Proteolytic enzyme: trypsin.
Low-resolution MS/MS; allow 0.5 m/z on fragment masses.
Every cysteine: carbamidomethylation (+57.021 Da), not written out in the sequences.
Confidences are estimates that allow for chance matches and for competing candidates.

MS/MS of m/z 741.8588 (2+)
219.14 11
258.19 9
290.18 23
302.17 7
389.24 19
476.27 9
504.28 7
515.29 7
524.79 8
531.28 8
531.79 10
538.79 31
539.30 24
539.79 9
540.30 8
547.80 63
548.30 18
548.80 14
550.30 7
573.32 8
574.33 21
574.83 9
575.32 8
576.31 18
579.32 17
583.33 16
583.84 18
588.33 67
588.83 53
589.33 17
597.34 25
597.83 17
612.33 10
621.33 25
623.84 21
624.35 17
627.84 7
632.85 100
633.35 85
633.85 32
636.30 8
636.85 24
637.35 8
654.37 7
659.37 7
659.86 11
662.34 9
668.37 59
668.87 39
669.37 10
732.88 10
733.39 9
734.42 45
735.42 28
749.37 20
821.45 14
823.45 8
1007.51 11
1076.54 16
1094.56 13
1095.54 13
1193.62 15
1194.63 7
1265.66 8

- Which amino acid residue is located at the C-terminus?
  E, glutamate.

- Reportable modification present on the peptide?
  The answer is no.

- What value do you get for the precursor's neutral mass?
  M = (m/z − 1.00728) × 2 = 1481.703 Da.

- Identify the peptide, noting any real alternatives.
  YRTEALSGESVAAE [secure]

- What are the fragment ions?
  219.14 = y2; 290.18 = y3; 302.17 = b2-H2O; 389.24 = y4; 476.27 = y5; 504.28 = b9++; 547.80 = b10++; 550.30 = b4; 588.33 = y6-NH3 or b11-H2O++; 597.34 = b11++; 621.33 = b5; 632.85 = b12++; 659.37 = b13-H2O++; 662.34 = y7; 668.37 = b13++; 732.88 = parent-H2O++; 734.42 = b6; 735.42 = b6 M+1; 749.37 = y8; 821.45 = b7; 1007.51 = b9; 1076.54 = b10-H2O; 1094.56 = b10; 1193.62 = b11; 1194.63 = b11 M+1

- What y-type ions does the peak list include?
  y2, y3, y4, y5, y7 and y8.

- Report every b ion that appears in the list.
  b4, b5, b6, b7, b9, b10, b11, b12 and b13.

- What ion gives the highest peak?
  m/z 632.85 is b12++: the first 12 residues (YRTEALSGESVA), charge 2+.

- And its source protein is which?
  Cell division control protein 11 (CDC11, P32458), residues 291 to 304.